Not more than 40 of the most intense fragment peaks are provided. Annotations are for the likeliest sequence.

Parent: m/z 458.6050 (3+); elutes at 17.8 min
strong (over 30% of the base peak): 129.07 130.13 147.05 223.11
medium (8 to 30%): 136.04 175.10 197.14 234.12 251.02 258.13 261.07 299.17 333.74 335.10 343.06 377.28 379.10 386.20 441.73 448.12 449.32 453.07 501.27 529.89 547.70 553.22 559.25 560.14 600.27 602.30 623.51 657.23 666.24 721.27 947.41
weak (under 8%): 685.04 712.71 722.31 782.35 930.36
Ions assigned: 129.07 (y1-H2O) | 147.05 (y1) | 234.12 (y2) | 299.17 (b3) | 335.10 (y3) | 343.06 (b6++) | 448.12 (y4) | 559.25 (y5-NH3) | 623.51 (y11++) | 930.36 (y8-NH3) | 947.41 (y8)
Plausible peptides:
  KGIKEELQLTSK (confident, 99%)
Modified residues: none
Formula: C60H108N16O20
Precursor mass error: +0.4 ppm
Explained intensity: 37%
Bonds covered: 8 of 11
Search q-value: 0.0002
Residues the ladder does not order: G2-I3, L7-Q8

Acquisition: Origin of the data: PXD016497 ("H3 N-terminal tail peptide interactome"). Sample origin: Xenopus laevis. Recorded for this sample: material: egg extract; extract: biotinylated H3.3 N-terminal tail peptide pull-down, streptavidin beads. For digestion, trypsin was used. Fragmentation by HCD; spectra measured on Orbitrap Fusion. Fragment masses are of low resolution, good to about 0.5 m/z.